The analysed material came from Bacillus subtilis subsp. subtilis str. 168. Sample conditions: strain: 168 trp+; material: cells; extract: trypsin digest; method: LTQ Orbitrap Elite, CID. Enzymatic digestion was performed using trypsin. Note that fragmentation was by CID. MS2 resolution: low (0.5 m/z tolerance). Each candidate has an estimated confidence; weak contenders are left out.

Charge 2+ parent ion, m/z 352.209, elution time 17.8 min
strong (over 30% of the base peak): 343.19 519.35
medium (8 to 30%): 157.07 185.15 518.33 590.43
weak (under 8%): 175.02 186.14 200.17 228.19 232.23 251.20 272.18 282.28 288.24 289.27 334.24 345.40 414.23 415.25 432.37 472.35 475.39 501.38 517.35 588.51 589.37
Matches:
#1 IASSLGR (prob. 99%)
Modifications: none; Elemental formula: C29H54N10O10; Calculated monoisotopic mass: 702.4024 Da; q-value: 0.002; Residues whose order the peaks leave open: G6-R7
Annotated peaks:
- 157.07: a2 or y1-H2O
- 185.15: b2
- 232.23: y2
- 251.20: y5-H2O²⁺
- 343.19: parent-H2O²⁺
- 345.40: y3
- 414.23: y4-H2O
- 432.37: y4
- 472.35: b5
- 519.35: y5
- 590.43: y6